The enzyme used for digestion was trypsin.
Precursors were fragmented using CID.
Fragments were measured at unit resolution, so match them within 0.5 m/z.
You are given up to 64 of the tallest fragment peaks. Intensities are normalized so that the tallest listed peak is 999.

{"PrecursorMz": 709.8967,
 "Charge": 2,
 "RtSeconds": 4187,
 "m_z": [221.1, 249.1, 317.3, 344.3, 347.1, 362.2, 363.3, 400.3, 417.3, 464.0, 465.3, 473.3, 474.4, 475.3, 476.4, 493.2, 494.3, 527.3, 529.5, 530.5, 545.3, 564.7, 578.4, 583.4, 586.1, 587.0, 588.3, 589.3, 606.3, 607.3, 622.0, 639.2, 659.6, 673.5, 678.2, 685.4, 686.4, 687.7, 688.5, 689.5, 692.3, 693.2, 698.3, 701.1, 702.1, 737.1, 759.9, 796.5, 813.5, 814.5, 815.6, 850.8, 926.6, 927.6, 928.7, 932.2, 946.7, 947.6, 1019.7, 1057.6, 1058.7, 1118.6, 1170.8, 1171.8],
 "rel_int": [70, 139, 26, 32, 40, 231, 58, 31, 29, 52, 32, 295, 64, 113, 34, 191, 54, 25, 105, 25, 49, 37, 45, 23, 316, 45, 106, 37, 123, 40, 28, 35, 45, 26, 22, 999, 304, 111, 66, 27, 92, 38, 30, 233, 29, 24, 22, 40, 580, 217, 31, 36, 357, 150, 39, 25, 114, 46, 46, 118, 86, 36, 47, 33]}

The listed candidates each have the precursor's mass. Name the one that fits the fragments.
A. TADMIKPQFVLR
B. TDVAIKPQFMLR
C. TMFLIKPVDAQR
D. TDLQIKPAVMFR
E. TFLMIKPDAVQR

Answer: E (TFLMIKPDAVQR). Matched b and y ions: 2 for A, 2 for B, 8 for C, 3 for D and 16 for E.

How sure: near certain
What each peak is: 221.1 (a2), 249.1 (b2), 344.3 (b3-H2O), 362.2 (b3), 363.3 (b3 isotope), 464.0 (y8++), 465.3 (a4), 473.3 (y4), 474.4 (y4 isotope), 475.3 (b4-H2O), 476.4 (b4-H2O isotope), 493.2 (b4), 494.3 (b4 isotope), 529.5 (y9++), 578.4 (a5), 586.1 (y10++), 588.3 (y5 or b5-H2O), 606.3 (b5), 607.3 (b5 isotope), 685.4 (y6), 686.4 (y6 isotope), 701.1 (p-H2O++), 796.5 (y7-NH3), 813.5 (y7), 926.6 (y8), 927.6 (y8 isotope), 946.7 (b8), 947.6 (b8 isotope), 1057.6 (y9), 1058.7 (y9 isotope), 1170.8 (y10), 1171.8 (y10 isotope)